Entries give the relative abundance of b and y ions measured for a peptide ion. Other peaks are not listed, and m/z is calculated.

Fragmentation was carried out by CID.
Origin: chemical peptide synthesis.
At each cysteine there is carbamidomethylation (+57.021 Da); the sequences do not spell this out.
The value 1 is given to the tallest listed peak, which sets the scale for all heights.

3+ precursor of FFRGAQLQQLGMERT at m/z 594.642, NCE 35
203.1082   0.01 = y3^2+
226.1263   0.01 = b3^2+
268.6285   0.01 = y4^2+
276.1666   0.12 = y2
290.1555   0.01 = b5^2+
295.1441   0.01 = b2
297.1392   0.01 = y5^2+
353.6812   0.08 = y6^2+
354.1848   0.05 = b6^2+
405.2092   0.14 = y3
410.7269   0.12 = b7^2+
417.7105   0.09 = y7^2+
451.2452   0.05 = b3
474.7561   0.55 = b8^2+
481.7398   0.06 = y8^2+
508.2667   0.03 = b4
536.2497   0.26 = y4
538.7855   1.00 = b9^2+
579.3038   0.07 = b5
602.3112   0.01 = y10^2+
623.8382   0.14 = b11^2+
666.3405   0.02 = y12^2+
689.3585   0.18 = b12^2+
706.3552   0.43 = y6
707.3624   0.29 = b6
744.3910   0.06 = y13^2+
753.8798   0.15 = b13^2+
820.4464   0.14 = b7
831.9303   0.43 = b14^2+
834.4138   0.37 = y7
948.5050   0.14 = b8
962.4724   0.05 = y8
1075.5564   0.01 = y9
1076.5636   0.06 = b9
1189.6477   0.01 = b10
1246.6691   0.01 = b11

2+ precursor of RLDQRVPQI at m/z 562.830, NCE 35
257.1426   0.01 = b4^2+
260.1605   0.01 = y2
270.1924   0.05 = b2
335.1932   0.11 = b5^2+
357.2133   0.15 = y3
370.7243   0.03 = y6^2+
385.2194   1.00 = b3
433.2538   0.02 = b7^2+
456.2816   0.03 = y4
513.2780   0.03 = b4
612.3828   0.02 = y5
669.3791   0.03 = b5
740.4413   0.91 = y6
768.4475   0.05 = b6
855.4683   0.05 = y7
865.5002   0.01 = b7
968.5524   0.04 = y8
993.5588   0.01 = b8

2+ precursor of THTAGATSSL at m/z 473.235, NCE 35
219.1339   0.28 = y2
239.1139   0.04 = b2
270.1323   0.05 = b6^2+
306.1660   0.25 = y3
320.6561   0.03 = b7^2+
340.1616   0.03 = b3
364.1721   0.05 = b8^2+
407.2137   1.00 = y4
407.6881   1.00 = b9^2+
411.1987   0.07 = b4
468.2201   0.01 = b5
478.2508   0.01 = y5
535.2722   0.06 = y6
539.2573   0.47 = b6
606.3093   0.03 = y7
640.3049   0.40 = b7
707.3570   0.03 = y8
727.3369   0.33 = b8
814.3690   0.61 = b9
844.4159   0.01 = y9

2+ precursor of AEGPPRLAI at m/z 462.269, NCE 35
132.1019   0.01 = y1
201.0870   0.29 = b2
203.1390   0.04 = y2
258.1085   0.06 = b3
285.1921   0.01 = y5^2+
304.6612   0.01 = b6^2+
316.2231   0.01 = y3
333.7185   0.25 = y6^2+
355.1612   0.02 = b4
361.2032   0.02 = b7^2+
362.2292   1.00 = y7^2+
396.7218   0.65 = b8^2+
426.7505   0.05 = y8^2+
452.2140   0.01 = b5
472.3242   0.04 = y4
569.3770   0.16 = y5
608.3151   0.04 = b6
666.4297   0.13 = y6
721.3992   0.08 = b7
723.4512   0.86 = y7
792.4363   0.21 = b8
852.4938   0.01 = y8

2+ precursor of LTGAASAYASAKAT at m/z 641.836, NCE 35
191.1026   0.02 = y2
215.1390   0.04 = b2
272.1605   0.01 = b3
319.1976   0.09 = y3
343.1976   0.05 = b4
356.1872   0.01 = y7^2+
390.2347   0.07 = y4
414.2347   0.10 = b5
477.2667   0.17 = y5
501.2667   0.04 = b6
506.2589   0.01 = y11^2+
534.7697   0.03 = y12^2+
546.7878   0.23 = b12^2+
548.3038   0.23 = y6
572.3038   0.11 = b7
582.3064   1.00 = b13^2+
585.2935   0.04 = y13^2+
711.3672   0.27 = y7
735.3672   0.11 = b8
782.4043   0.14 = y8
806.4043   0.12 = b9
869.4363   0.31 = y9
893.4363   0.06 = b10
940.4734   0.17 = y10
964.4734   0.18 = b11
1011.5106   0.02 = y11
1068.5320   0.22 = y12
1092.5684   0.23 = b12
1163.6055   0.05 = b13
1169.5797   0.02 = y13

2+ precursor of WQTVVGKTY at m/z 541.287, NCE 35
182.0812   0.35 = y1
283.1288   0.22 = y2
284.1605   0.04 = y5^2+
315.1452   0.50 = b2
384.2185   0.03 = y7^2+
400.2267   0.03 = b7^2+
411.2238   0.06 = y3
416.1928   0.11 = b3
448.2478   0.03 = y8^2+
450.7505   0.73 = b8^2+
468.2453   0.39 = y4
515.2612   0.22 = b4
567.3137   0.29 = y5
614.3297   0.08 = b5
666.3821   0.20 = y6
671.3511   0.04 = b6
767.4298   1.00 = y7
799.4461   0.18 = b7
895.4883   0.02 = y8
900.4938   0.68 = b8

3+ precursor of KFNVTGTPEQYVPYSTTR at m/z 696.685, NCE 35
245.1446   0.01 = b4^2+
276.1666   0.01 = y2
276.1707   0.01 = b2
295.6685   0.01 = b5^2+
314.1585   0.01 = y5^2+
362.6848   0.14 = y6^2+
377.2143   0.01 = y3
390.2136   0.01 = b3
412.2191   0.02 = y7^2+
423.2294   0.01 = b8^2+
464.2463   0.03 = y4
489.2820   0.07 = b4
551.7800   0.02 = b10^2+
590.3297   0.03 = b5
622.3013   0.02 = y10^2+
627.3097   0.04 = y5
633.3117   0.19 = b11^2+
647.3511   0.02 = b6
670.8277   0.08 = y11^2+
682.8459   0.83 = b12^2+
721.3515   0.01 = y12^2+
724.3624   1.00 = y6
731.3723   0.01 = b13^2+
748.3988   0.07 = b7
749.8622   0.04 = y13^2+
800.3861   0.05 = y14^2+
812.9039   0.01 = b14^2+
823.4308   0.10 = y7
845.4516   0.02 = b8
849.9203   0.01 = y15^2+
856.4199   0.01 = b15^2+
906.9418   0.01 = y16^2+
906.9438   0.01 = b16^2+
957.4677   0.02 = b17^2+
974.4942   0.02 = b9
986.4942   0.03 = y8
1102.5527   0.01 = b10
1114.5527   0.01 = y9
1265.6161   0.02 = b11
1364.6844   0.06 = b12

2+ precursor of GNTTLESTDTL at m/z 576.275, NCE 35
172.0717   0.01 = b2
233.1496   0.02 = y2
273.1194   0.01 = b3
348.1765   0.04 = y3
374.1670   0.03 = b4
449.2242   0.07 = y4
487.2511   0.20 = b5
536.2562   1.00 = y5
616.2937   0.80 = b6
665.2988   0.35 = y6
703.3257   0.08 = b7
778.3829   0.10 = y7
804.3734   0.07 = b8
879.4305   0.02 = y8
919.4003   0.05 = b9
980.4783   0.01 = y9
1020.4480   0.07 = b10

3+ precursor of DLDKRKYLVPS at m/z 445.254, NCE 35
203.1026   0.12 = y2
229.1183   0.03 = b2
302.1711   0.01 = y3
314.6743   0.01 = b5^2+
344.1452   0.04 = b3
378.7218   0.01 = b6^2+
431.7609   0.01 = y7^2+
460.2534   0.01 = b7^2+
472.2402   0.01 = b4
495.8084   0.10 = y8^2+
516.7955   0.01 = b8^2+
553.3218   0.03 = y9^2+
566.3297   1.00 = b9^2+
578.3184   0.01 = y5
609.8639   0.01 = y10^2+
614.8561   0.01 = b10^2+
628.3413   0.01 = b5
706.4134   0.01 = y6
756.4363   0.01 = b6
862.5145   0.01 = y7

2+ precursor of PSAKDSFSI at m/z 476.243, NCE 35
185.0921   0.19 = b2
219.1339   0.66 = y2
250.1292   0.01 = b5^2+
256.1292   0.07 = b3
293.6452   0.01 = b6^2+
366.2024   0.06 = y3
367.1794   0.09 = b7^2+
384.2003   0.18 = y7^2+
384.2242   0.18 = b4
410.6954   0.55 = b8^2+
427.7163   0.01 = y8^2+
453.2344   0.47 = y4
499.2511   0.21 = b5
568.2613   0.08 = y5
586.2831   0.15 = b6
696.3563   0.18 = y6
733.3515   1.00 = b7
767.3934   0.87 = y7
820.3835   0.83 = b8
854.4254   0.83 = y8

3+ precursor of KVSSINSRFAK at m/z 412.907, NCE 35
147.1128   0.05 = y1
158.1050   0.01 = b3^2+
183.1128   0.05 = y3^2+
201.6210   0.01 = b4^2+
218.1499   0.01 = y2
228.1707   0.01 = b2
258.1630   0.01 = b5^2+
261.1634   0.01 = y4^2+
304.6794   0.01 = y5^2+
315.1845   0.01 = b6^2+
315.2027   0.01 = b3
358.7005   0.01 = b7^2+
361.7008   0.02 = y6^2+
365.2183   0.01 = y3
402.2347   0.11 = b4
418.2429   0.01 = y7^2+
461.7589   0.05 = y8^2+
505.2749   0.72 = y9^2+
510.2853   0.02 = b9^2+
515.3188   0.01 = b5
521.3195   0.02 = y4
545.8038   0.25 = b10^2+
554.8091   1.00 = y10^2+
608.3515   0.02 = y5
629.3617   0.01 = b6
716.3937   0.01 = b7
722.3944   0.03 = y6
835.4785   0.01 = y7
872.4948   0.01 = b8
922.5105   0.01 = y8
1009.5425   0.01 = y9
1019.5632   0.01 = b9

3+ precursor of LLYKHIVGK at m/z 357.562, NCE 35
147.1128   0.04 = y1
152.1050   0.01 = y3^2+
204.1343   0.06 = y2
208.6470   0.06 = y4^2+
227.1754   0.19 = b2
259.6705   0.01 = b4^2+
277.1765   0.08 = y5^2+
303.2027   0.14 = y3
328.2000   0.04 = b5^2+
341.2239   0.05 = y6^2+
384.7420   0.04 = b6^2+
390.2387   0.01 = b3
416.2867   0.09 = y4
422.7556   1.00 = y7^2+
434.2762   0.02 = b7^2+
462.7869   0.02 = b8^2+
479.2976   0.43 = y8^2+
518.3337   0.01 = b4
553.3456   0.17 = y5
655.3926   0.04 = b5
681.4406   0.02 = y6
768.4767   0.01 = b6
844.5040   0.01 = y7

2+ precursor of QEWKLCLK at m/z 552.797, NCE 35
258.1085   0.16 = b2
260.1969   0.07 = y2
331.2069   0.01 = y5^2+
343.1870   0.01 = b5^2+
420.2275   0.36 = y3
424.2466   0.67 = y6^2+
444.1878   0.11 = b3
479.7444   0.32 = b7^2+
488.7679   0.12 = y7^2+
533.3116   0.56 = y4
572.2827   0.04 = b4
661.4066   0.33 = y5
685.3668   0.03 = b5
845.3975   0.04 = b6
847.4858   1.00 = y6
958.4815   0.19 = b7
976.5284   0.07 = y7

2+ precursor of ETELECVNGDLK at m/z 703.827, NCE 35
231.0975   0.01 = b2
260.1969   0.09 = y2
323.1819   0.01 = y6^2+
360.1401   0.05 = b3
375.2238   0.05 = y3
403.1973   0.03 = y7^2+
432.2453   0.21 = y4
467.7186   0.01 = y8^2+
473.2242   0.05 = b4
524.2606   0.09 = y9^2+
546.2882   0.57 = y5
588.7819   0.10 = y10^2+
602.2668   0.12 = b5
639.3057   0.10 = y11^2+
645.3566   0.28 = y6
762.2974   0.03 = b6
805.3873   1.00 = y7
861.3658   0.11 = b7
934.4299   0.72 = y8
975.4088   0.05 = b8
1032.4303   0.02 = b9
1047.5139   0.24 = y9
1147.4572   0.09 = b10
1176.5565   0.08 = y10
1260.5413   0.06 = b11